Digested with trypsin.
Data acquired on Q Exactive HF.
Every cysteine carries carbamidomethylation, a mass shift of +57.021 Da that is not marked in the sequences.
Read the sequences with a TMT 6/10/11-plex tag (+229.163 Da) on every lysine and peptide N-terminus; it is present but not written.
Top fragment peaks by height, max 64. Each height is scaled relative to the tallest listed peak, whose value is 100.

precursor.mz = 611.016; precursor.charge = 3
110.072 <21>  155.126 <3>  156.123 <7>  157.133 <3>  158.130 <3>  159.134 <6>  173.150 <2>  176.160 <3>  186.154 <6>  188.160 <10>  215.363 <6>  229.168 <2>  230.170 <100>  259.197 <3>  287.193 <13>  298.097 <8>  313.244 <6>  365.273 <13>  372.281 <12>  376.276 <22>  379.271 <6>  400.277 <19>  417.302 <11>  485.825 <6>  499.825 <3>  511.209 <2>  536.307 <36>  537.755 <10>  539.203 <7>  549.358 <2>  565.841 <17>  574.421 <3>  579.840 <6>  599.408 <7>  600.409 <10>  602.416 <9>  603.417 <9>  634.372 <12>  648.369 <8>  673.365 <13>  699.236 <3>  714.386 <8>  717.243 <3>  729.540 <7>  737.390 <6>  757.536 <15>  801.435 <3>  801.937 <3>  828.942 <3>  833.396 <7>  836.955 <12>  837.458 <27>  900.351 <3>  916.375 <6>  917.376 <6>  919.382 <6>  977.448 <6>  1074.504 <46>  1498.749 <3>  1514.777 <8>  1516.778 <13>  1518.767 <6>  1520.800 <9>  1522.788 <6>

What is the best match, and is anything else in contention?
#1 GLKPGSCHCK: confident, 99%

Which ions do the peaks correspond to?
230.170 (intact tag) | 1074.504 (y7) | 536.307 (y2) | 376.276 (y1) | 110.072 (imm. H) | 400.277 (b2) | 757.536 (b3) | 673.365 (y3) | 287.193 (b1) | 372.281 (a2) | 537.755 (y7++) | 648.369 (b8++) | 729.540 (a3) | 539.203 (internal PGSCH) | 833.396 (y4) | 379.271 (b3++) | 579.840 (b7++) | 977.448 (y6) | 699.236 (internal PGSCHC) | 499.825 (b6++) | 259.197 (a1)